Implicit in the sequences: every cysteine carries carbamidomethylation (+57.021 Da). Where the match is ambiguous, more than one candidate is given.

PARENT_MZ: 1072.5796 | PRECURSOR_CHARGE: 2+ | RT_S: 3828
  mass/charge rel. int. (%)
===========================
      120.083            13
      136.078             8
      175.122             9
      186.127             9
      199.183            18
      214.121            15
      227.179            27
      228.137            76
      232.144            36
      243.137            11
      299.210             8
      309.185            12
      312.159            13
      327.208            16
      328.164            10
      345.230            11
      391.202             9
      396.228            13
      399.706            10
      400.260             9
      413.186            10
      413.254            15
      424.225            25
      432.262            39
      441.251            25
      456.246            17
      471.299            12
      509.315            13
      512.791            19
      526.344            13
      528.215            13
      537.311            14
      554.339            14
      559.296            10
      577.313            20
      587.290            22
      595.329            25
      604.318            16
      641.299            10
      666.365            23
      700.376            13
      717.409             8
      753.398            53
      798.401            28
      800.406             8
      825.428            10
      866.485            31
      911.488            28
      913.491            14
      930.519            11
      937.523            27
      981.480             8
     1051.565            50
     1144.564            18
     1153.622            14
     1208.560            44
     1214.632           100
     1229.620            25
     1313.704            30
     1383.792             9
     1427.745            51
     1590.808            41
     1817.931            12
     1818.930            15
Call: INVGGLYNVYNALSAYSIGR (99%)
Modified residues: none; Elemental formula: C97H150N26O29; Theoretical neutral mass: 2143.1062 Da; Cleavages seen: 17 of 19; Precursor neutral mass: 2143.145 Da; Order not fixed by the main ion series: I1-N2
Peak annotations:
  175.122 y1 +R
  232.144 y2 +G
  345.230 y3 +I
  432.262 y4 +S
  595.329 y5 +Y
  666.365 y6 +A
  753.398 y7 +S
  866.485 y8 +L
  937.523 y9 +A
  1051.565 y10 +N
  1214.632 y11 +Y
  1313.704 y12 +V
  1427.745 y13 +N
  1590.808 y14 +Y
  1817.931 y17 +GGL
  228.137 b2 +IN
  327.208 b3 +V
  441.251 b5 +GG
  554.339 b6 +L
  717.409 b7 +Y
  930.519 b9 +NV
  577.313 y5-H2O
  424.225 b5-NH3
  537.311 b6-NH3
  700.376 b7-NH3
  913.491 b9-NH3
  299.210 a3
  413.254 a5
  526.344 a6
  186.127 int(NV-CO)
  214.121 int(NV)
  328.164 int(NVGG)
  391.202 int(LYN)
  136.078 immonium Y
  1818.930 y17 isotope

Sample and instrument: The sample: material: bacterial cells; medium: meat simulation medium; time: exponential growth phase. Digestion enzyme: trypsin. Peptides were fragmented with HCD and the spectra were recorded on Q Exactive HF-X.